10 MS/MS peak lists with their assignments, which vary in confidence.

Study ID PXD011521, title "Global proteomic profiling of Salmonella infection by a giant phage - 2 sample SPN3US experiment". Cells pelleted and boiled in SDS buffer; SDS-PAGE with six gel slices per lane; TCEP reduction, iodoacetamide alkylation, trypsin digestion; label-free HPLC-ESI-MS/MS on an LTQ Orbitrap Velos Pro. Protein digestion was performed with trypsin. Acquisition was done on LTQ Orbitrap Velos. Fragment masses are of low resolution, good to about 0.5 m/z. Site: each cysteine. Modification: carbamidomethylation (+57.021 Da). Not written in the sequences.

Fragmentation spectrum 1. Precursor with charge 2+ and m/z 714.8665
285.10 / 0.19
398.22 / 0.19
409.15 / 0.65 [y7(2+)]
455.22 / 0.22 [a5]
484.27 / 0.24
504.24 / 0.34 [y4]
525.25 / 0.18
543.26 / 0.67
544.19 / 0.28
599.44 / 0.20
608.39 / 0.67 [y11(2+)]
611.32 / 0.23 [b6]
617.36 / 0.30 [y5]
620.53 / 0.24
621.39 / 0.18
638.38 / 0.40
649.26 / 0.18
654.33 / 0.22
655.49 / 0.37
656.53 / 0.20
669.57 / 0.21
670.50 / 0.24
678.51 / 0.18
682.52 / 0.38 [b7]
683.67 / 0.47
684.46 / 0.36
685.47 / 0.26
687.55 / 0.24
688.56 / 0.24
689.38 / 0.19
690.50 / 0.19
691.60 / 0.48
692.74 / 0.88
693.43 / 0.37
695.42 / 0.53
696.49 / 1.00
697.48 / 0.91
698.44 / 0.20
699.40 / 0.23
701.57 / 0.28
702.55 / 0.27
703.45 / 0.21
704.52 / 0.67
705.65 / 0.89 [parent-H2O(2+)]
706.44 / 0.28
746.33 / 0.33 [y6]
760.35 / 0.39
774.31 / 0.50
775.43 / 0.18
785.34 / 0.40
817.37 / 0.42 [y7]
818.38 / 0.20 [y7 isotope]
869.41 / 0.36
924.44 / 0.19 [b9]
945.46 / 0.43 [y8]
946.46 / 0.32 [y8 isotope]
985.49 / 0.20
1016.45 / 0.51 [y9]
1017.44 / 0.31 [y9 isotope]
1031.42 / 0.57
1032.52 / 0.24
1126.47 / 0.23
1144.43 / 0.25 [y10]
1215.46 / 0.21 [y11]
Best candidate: IVAQAQAEIEAER picked at isotope +1 (confidence 0.85)
Share of listed intensity explained: 30%

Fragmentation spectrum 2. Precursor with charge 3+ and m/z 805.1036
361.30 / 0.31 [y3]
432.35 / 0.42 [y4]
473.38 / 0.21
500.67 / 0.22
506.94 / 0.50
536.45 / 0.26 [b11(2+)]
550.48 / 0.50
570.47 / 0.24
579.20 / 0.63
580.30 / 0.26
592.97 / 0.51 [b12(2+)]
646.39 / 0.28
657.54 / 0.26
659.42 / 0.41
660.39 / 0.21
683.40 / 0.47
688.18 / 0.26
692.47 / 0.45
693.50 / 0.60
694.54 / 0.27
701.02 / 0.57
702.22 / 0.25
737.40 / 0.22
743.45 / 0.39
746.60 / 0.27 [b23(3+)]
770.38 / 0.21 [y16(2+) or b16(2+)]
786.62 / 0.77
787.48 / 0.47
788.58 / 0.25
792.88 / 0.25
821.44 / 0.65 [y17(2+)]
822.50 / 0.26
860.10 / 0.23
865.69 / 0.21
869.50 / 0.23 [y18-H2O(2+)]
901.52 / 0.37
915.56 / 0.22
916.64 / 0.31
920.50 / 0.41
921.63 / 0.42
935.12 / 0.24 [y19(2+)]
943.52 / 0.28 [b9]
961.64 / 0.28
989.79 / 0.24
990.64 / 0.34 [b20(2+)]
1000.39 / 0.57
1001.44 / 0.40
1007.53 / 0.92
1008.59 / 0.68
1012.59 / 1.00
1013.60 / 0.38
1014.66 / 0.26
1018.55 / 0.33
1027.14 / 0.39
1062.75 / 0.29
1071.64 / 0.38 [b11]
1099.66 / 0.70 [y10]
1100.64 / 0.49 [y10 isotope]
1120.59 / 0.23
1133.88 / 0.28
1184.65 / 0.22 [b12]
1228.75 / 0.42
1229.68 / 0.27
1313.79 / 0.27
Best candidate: SNM(+15.99)GHLDTAAGIAGLLKTVLAVSR picked at isotope +2 (confidence 0.50); else SNMGH(+15.99)LDTAAGIAGLLKTVLAVSR picked at isotope +2 (confidence 0.05)
Positional isomers that this scan does not fully resolve.

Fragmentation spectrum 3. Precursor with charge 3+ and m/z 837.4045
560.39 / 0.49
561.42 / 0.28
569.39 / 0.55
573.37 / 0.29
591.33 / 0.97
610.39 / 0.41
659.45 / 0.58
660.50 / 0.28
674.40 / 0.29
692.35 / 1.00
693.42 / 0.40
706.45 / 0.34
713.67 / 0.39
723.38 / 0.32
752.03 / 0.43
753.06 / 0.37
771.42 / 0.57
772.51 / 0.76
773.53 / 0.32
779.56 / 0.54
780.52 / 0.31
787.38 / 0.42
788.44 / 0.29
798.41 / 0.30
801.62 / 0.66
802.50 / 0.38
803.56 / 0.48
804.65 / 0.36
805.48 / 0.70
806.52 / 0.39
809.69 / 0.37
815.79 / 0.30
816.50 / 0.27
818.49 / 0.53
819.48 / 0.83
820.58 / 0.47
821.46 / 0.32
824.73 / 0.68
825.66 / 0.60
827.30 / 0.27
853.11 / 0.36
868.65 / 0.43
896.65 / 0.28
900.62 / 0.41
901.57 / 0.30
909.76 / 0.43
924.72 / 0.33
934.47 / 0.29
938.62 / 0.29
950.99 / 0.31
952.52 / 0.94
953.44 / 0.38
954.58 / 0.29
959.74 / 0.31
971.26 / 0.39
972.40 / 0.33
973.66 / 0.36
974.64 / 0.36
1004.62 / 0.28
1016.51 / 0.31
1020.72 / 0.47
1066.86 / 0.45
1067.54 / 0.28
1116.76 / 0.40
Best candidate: no reliable match

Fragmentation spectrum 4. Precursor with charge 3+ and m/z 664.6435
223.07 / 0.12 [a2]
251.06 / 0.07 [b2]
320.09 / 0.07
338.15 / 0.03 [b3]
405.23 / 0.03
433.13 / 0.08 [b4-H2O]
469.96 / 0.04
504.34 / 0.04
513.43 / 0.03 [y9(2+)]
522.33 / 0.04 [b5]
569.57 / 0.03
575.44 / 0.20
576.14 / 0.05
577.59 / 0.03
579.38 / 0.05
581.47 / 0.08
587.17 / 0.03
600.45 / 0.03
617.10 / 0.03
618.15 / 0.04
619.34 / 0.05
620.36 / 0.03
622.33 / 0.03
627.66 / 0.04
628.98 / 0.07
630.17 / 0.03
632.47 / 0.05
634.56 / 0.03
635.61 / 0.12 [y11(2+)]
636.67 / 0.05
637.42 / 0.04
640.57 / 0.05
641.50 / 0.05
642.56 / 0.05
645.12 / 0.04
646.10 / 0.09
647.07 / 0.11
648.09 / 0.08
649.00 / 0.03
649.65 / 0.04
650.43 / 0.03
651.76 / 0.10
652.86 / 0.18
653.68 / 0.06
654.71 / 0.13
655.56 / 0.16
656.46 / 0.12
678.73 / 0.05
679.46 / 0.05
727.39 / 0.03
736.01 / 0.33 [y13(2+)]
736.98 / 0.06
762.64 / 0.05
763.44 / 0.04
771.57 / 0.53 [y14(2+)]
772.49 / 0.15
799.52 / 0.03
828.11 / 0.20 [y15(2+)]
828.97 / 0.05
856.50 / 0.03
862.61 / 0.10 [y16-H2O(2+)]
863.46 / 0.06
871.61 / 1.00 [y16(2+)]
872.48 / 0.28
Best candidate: SYSIANSDESN(+0.98)GIELHVR (confidence 0.85)
Precursor mass error: -7.3 ppm | Share of listed intensity explained: 44%

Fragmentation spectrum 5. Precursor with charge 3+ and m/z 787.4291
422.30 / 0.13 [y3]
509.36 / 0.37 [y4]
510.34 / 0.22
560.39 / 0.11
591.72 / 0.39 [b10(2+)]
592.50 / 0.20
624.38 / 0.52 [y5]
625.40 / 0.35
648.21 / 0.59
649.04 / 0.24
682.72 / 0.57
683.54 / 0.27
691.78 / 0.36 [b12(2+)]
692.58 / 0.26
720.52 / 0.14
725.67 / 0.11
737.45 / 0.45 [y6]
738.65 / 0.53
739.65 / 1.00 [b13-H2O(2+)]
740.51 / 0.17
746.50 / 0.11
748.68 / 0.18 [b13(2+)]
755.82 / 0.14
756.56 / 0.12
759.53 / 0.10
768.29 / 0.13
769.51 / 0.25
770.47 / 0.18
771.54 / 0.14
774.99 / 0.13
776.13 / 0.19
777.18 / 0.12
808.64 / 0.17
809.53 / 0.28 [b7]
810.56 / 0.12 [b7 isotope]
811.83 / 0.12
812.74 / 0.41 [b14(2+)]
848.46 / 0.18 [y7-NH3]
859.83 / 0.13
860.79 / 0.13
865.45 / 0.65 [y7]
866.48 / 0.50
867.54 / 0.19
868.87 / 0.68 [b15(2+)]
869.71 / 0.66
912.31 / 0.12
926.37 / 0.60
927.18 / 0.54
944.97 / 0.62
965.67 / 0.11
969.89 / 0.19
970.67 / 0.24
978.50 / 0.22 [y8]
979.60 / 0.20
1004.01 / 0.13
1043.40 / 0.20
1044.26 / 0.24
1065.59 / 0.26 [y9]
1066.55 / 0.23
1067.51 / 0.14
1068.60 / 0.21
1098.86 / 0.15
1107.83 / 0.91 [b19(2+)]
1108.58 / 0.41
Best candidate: RPQ(+0.98)VLDVPYLLSIQLDSFQK (confidence 0.70); else RPQVLDVPYLLSIQ(+0.98)LDSFQK (confidence 0.10)
Positional isomers that this scan does not fully resolve.

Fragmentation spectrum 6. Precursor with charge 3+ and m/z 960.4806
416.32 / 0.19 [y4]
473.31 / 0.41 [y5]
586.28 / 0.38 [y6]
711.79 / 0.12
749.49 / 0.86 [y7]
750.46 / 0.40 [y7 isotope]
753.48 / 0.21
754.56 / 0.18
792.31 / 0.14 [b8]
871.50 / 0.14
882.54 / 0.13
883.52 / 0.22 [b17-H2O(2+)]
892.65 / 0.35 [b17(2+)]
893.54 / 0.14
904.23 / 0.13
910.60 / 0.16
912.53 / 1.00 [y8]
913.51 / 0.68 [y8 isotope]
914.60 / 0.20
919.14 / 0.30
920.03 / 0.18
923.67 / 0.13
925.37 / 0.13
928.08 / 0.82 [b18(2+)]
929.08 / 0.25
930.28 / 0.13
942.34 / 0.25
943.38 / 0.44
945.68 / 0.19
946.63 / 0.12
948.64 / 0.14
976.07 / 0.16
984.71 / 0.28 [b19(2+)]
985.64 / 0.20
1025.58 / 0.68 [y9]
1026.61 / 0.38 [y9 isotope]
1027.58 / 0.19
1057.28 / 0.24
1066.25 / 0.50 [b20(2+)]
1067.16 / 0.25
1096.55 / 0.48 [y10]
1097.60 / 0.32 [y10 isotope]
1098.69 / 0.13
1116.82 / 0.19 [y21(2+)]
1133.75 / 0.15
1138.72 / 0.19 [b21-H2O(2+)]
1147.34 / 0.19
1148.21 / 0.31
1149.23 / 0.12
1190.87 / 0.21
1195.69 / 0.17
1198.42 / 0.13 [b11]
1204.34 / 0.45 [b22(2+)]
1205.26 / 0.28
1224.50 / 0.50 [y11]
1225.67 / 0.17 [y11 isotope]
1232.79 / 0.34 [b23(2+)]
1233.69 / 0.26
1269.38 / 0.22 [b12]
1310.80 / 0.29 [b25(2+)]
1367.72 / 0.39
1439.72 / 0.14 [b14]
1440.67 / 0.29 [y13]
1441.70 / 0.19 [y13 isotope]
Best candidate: N(+0.98)GTNLFSGDKYAGLSEQALYYIGGVIK (confidence 0.70); else NGTN(+0.98)LFSGDKYAGLSEQALYYIGGVIK (confidence 0.10); else NGTNLFSGDKYAGLSEQ(+0.98)ALYYIGGVIK (confidence 0.05)
Positional isomers that this scan does not fully resolve.

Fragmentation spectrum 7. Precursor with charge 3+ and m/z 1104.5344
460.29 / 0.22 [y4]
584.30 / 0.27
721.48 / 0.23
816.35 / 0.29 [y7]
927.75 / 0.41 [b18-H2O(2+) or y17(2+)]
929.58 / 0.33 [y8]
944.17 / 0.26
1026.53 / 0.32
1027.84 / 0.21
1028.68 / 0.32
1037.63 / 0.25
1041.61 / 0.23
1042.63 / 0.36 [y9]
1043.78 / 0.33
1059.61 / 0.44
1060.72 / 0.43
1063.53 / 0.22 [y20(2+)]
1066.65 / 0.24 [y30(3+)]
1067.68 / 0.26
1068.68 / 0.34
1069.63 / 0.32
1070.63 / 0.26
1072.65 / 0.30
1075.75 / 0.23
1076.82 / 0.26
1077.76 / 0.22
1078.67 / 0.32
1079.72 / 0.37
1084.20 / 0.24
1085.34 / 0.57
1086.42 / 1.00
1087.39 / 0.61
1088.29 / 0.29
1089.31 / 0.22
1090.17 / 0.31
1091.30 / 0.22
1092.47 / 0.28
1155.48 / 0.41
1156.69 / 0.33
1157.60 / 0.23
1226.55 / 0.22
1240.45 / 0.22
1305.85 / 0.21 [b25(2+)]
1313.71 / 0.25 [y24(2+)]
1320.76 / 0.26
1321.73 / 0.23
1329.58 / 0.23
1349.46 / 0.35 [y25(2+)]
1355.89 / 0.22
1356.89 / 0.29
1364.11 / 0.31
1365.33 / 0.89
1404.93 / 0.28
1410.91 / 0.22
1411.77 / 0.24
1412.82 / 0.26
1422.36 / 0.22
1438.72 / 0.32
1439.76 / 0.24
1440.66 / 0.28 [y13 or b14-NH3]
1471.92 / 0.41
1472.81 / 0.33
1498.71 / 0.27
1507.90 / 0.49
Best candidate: N(+0.98)ALTTLAQDQEASLGDNKPADDLLNLEGLDR (confidence 0.50); else NALTTLAQDQEASLGDNKPADDLLNLEGLDR picked at isotope +1 (confidence 0.15); else NALTTLAQ(+0.98)DQEASLGDNKPADDLLNLEGLDR (confidence 0.15); else NALTTLAQDQ(+0.98)EASLGDNKPADDLLNLEGLDR (confidence 0.10)
The extra dalton could be deamidation or an isotope peak.

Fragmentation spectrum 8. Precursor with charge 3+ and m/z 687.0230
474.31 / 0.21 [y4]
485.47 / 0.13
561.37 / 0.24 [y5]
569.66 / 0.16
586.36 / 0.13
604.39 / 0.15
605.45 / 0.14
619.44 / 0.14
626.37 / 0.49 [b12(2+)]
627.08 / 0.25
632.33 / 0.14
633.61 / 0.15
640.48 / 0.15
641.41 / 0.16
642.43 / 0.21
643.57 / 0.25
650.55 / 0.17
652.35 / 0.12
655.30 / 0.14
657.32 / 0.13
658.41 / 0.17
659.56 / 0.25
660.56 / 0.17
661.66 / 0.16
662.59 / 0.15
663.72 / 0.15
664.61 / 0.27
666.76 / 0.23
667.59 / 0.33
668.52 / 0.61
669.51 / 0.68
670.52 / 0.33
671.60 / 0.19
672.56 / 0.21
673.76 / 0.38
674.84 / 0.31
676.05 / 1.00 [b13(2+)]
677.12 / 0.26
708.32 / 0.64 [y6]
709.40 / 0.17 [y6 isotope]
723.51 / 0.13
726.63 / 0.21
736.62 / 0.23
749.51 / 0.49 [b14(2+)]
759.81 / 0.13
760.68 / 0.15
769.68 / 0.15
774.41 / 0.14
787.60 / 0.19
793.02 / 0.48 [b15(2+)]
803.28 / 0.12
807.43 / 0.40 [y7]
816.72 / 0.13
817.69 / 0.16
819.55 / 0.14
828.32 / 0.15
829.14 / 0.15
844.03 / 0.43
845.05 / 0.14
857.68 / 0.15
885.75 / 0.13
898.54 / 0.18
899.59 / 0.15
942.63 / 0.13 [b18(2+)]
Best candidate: GEIRPGNDADLLVFSADLR picked at isotope +1 (confidence 0.99)
Share of listed intensity explained: 28%

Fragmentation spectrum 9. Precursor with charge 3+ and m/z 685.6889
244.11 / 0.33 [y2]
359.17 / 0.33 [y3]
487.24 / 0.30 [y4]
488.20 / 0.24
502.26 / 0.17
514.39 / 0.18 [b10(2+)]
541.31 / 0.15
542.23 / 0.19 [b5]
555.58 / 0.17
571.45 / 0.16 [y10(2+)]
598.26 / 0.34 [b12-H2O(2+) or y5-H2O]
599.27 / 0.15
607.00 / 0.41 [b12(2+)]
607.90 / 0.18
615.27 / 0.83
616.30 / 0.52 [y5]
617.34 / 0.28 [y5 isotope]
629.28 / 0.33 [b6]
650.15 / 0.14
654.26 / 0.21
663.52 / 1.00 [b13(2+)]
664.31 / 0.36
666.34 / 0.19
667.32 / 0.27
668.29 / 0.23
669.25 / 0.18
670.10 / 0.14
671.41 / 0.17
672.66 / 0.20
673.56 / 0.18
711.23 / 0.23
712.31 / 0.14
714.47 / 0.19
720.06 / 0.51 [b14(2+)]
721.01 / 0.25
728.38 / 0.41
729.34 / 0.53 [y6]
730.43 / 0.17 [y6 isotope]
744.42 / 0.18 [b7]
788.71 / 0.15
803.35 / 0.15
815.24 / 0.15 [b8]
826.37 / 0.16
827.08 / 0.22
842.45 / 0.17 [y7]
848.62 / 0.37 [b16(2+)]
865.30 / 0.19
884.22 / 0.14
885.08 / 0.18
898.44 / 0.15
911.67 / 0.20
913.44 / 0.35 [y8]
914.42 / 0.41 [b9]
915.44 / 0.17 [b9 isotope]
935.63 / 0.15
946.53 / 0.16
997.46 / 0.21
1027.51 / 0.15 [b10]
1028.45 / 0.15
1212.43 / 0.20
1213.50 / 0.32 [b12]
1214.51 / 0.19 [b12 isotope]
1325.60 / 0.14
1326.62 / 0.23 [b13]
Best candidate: IADQ(+0.98)ISDAVLDAILEQDPK (confidence 0.75); else IADQISDAVLDAILEQDPK picked at isotope +1 (confidence 0.05)
The extra dalton could be deamidation or an isotope peak.

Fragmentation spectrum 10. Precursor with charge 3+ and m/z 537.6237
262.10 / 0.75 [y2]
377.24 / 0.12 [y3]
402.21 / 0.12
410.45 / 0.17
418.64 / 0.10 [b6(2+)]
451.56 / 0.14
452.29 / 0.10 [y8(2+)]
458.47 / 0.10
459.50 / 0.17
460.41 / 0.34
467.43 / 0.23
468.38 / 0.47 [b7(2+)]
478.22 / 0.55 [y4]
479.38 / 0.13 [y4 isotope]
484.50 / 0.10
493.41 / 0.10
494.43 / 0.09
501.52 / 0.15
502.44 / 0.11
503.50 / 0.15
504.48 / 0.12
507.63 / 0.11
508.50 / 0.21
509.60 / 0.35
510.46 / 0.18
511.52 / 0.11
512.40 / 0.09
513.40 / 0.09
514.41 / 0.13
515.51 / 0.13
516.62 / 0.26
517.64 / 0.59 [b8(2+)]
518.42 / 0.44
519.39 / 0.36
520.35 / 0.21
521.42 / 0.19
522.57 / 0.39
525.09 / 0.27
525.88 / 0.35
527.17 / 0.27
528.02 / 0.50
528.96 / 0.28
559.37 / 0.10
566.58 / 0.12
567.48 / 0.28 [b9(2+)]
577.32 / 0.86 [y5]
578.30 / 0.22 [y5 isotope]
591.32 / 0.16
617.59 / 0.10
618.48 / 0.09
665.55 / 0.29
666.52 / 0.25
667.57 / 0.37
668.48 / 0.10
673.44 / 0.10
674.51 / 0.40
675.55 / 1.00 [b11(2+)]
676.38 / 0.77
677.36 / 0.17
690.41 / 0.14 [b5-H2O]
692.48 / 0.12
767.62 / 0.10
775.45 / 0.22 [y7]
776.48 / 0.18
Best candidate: KRP(+15.99)FYQVVVTDSR (confidence 0.65)